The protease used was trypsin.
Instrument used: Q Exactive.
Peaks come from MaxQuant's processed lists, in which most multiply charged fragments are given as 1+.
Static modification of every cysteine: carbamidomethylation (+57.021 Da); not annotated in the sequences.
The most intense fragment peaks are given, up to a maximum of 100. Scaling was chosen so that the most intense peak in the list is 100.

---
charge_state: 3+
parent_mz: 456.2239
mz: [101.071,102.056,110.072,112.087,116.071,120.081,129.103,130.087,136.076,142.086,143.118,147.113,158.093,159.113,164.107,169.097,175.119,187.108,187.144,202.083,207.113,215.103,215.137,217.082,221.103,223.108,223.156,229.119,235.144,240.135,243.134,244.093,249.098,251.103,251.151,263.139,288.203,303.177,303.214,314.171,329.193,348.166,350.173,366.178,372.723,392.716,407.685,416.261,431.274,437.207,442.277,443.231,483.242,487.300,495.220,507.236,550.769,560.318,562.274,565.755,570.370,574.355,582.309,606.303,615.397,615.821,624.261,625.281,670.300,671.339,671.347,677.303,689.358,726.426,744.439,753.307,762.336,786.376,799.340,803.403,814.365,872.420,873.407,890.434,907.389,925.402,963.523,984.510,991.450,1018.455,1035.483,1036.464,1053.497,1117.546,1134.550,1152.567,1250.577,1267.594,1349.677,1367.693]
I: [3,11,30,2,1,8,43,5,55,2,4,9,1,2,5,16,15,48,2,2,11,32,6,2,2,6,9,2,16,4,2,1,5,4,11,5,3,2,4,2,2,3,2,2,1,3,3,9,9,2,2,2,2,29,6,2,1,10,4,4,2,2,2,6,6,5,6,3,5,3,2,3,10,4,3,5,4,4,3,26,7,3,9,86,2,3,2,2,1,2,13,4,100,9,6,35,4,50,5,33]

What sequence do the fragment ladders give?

The 3+ precursor at m/z 456.2239 corresponds to a neutral mass of 1365.650 Da.

y ions read from the C-terminal end; the starting point is water plus a proton (19.018):
y1 147.113: +128.095 = K
y2 303.214: +156.101 = R
y3 431.274: +128.060 = Q
y4 560.318: +129.044 = E
y5 689.358: +129.040 = E
y6 803.403: +114.045 = N
y7 890.434: +87.031 = S
y8 1053.497: +163.063 = Y
y9 1152.567: +99.070 = V
y10 1267.594: +115.027 = D
MH+ - last y ion: 99.06 = V

b ions: N-terminus first, starting mass one proton (1.007):
b2 215.103: +214.096 = possibly D + V (order not shown)
b3 314.171: +99.068 = V

Peptide matched to the spectrum: VDVYSNEEQRK, computed mass 1365.652 Da.

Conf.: 99%
Ions assigned: y1 +K (147.11) | y2 +R (303.21) | y3 +Q (431.27) | y4 +E (560.32) | y5 +E (689.36) | y6 +N (803.40) | y7 +S (890.43) | y8 +Y (1053.50) | y9 +V (1152.57) | y10 +D (1267.59) | b2 +VD (215.10) | b3 +V (314.17) | y1-H2O (129.10) | y1-NH3 (130.09) | y5-H2O (671.35) | y6-NH3 (786.38) | y7-H2O (872.42) | y7-NH3 (873.41) | y7-NH3++ (437.21) | y8-H2O (1035.48) | y8-NH3 (1036.46) | y9-H2O (1134.55) | y10-NH3 (1250.58) | a2 (187.11) | internal-SN (202.08) | internal-YS-CO (223.11) | internal-VY-CO (235.14) | internal-NE (244.09) | internal-YS (251.10) | internal-VY (263.14) | internal-VYS (350.17) | immonium Q (101.07) | immonium E (102.06) | immonium R-NH3 (112.09) | immonium Y (136.08)